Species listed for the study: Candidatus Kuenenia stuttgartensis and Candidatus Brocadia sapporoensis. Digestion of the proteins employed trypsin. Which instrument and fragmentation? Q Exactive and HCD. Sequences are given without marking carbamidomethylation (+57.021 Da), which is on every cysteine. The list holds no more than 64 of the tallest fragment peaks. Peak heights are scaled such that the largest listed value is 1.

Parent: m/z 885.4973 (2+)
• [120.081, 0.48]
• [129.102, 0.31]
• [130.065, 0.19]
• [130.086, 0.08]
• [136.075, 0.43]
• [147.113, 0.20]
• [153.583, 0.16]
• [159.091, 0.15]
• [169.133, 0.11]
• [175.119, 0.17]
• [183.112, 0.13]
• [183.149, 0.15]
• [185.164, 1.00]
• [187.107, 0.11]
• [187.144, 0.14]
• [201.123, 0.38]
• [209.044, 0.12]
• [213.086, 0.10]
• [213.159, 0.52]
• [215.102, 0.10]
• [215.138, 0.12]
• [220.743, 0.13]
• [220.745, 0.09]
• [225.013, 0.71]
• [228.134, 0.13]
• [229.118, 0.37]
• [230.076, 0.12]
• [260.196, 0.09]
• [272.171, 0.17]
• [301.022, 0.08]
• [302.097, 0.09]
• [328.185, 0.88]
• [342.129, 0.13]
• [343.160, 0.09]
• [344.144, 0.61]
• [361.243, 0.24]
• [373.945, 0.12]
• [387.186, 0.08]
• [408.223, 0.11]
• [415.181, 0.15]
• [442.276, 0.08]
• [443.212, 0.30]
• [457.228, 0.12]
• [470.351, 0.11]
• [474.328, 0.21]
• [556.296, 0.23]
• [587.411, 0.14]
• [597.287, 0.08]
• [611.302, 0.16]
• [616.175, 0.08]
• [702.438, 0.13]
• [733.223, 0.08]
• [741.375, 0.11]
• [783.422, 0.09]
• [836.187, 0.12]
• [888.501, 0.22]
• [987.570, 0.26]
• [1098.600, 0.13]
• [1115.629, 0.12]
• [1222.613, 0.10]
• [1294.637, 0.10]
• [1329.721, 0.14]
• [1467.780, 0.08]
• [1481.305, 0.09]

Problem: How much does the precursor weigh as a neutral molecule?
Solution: Result 1768.980 Da; calc: (m/z − 1.00728) × 2.

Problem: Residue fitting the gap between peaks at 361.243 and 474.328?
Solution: Gap of 113.085 observed, consistent with residue mass 113.084 for leucine or isoleucine (L/I).

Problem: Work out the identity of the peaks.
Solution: 147.113 y1 +K | 260.196 y2 +I | 361.243 y3 +T | 474.328 y4 +L | 587.411 y5 +I | 702.438 y6 +D | 888.501 y8 +AD | 987.570 y9 +V | 1115.629 y10 +Q | 1329.721 y12 +DV | 213.159 b2 +VI | 328.185 b3 +D | 556.296 b5 +LD | 783.422 b7 +VQ | 129.102 y1-H2O | 130.086 y1-NH3 | 1098.600 y10-NH3 | 185.164 a2 | 302.097 int(ADD) | 343.160 int(DVQ) | 344.144 int(DLD) | 415.181 int(ADDI) | 443.212 int(DLDV) | 457.228 int(IDLD)

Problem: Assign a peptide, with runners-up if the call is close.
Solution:
  VIDLDVQVADDILTIK [99%]

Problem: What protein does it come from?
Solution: Small heat shock protein-like protein (hsp_3, A0A2C9CGA0, Kuenenia stuttgartiensis), residues 66 to 81 (shared; other genes: 1).

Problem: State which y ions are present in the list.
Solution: y1, y2, y3, y4, y5, y6, y8, y9, y10 and y12.

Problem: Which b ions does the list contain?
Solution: b2, b3, b5 and b7.

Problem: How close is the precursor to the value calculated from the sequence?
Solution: Referenced to the computed m/z of 885.4984, the error is -1.2 ppm.